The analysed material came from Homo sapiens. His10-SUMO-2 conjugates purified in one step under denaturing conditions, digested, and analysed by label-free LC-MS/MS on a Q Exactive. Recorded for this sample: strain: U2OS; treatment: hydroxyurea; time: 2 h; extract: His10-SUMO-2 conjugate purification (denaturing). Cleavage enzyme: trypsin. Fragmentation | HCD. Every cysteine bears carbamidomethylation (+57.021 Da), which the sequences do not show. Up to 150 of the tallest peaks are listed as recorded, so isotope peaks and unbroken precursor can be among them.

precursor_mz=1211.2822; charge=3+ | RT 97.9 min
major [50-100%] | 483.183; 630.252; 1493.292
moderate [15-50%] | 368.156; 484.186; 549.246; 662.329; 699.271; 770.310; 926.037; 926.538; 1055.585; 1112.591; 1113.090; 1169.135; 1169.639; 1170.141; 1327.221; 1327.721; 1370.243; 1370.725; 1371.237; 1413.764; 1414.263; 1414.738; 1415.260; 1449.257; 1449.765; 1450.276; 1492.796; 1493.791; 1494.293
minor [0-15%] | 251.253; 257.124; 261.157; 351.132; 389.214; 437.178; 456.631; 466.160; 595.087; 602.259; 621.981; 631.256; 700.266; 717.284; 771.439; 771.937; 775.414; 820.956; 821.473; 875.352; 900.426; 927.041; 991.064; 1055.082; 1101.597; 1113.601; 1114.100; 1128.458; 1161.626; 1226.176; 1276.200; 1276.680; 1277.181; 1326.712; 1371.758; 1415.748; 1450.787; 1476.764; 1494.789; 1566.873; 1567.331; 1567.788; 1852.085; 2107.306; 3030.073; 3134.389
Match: QQQDFSASSTTILDEEPIVNRGLAAALLLCQNK isolated at M+1 60%; Q[Deamidated]QQDFSASSTTILDEEPIVNRGLAAALLLCQNK 25%
Source protein: U4/U6.U5 tri-snRNP-associated protein 1 (SART1, O43290)
Species: Homo sapiens
Neutral mass: 3630.825 Da (M+1 peak)
Fragment annotation for the leading candidate: 257.124 -> b2; 261.157 -> y2; 368.156 -> b3-NH3; 389.214 -> y3; 483.183 -> b4-NH3; 484.186 -> b4-NH3 isotope; 549.246 -> y4; 630.252 -> b5-NH3; 631.256 -> b5-NH3 isotope; 662.329 -> y5; 717.284 -> b6-NH3; 771.439 -> y14++; 771.937 -> y14++ isotope; 775.414 -> y6; 875.352 -> b8-NH3; 926.037 -> y17++; 926.538 -> y17++ isotope; 927.041 -> y17++ 2nd isotope; 1055.082 -> y19++; 1055.585 -> y19++ isotope; 1101.597 -> y10; 1112.591 -> y20++; 1113.090 -> y20++ isotope; 1113.601 -> y20++ 2nd isotope; 1114.100 -> y20++ 3rd isotope; 1169.135 -> y21++; 1169.639 -> y21++ isotope; 1170.141 -> y21++ 2nd isotope; 1276.200 -> y23++; 1326.712 -> y24++; 1327.221 -> y24++ isotope; 1327.721 -> y24++ 2nd isotope; 1370.243 -> y25++; 1413.764 -> y26++; 1414.263 -> y26++ isotope; 1476.764 -> b28-NH3++; 1492.796 -> y28++; 1493.292 -> y28++ isotope; 1493.791 -> y28++ 2nd isotope; 1494.293 -> y28++ 3rd isotope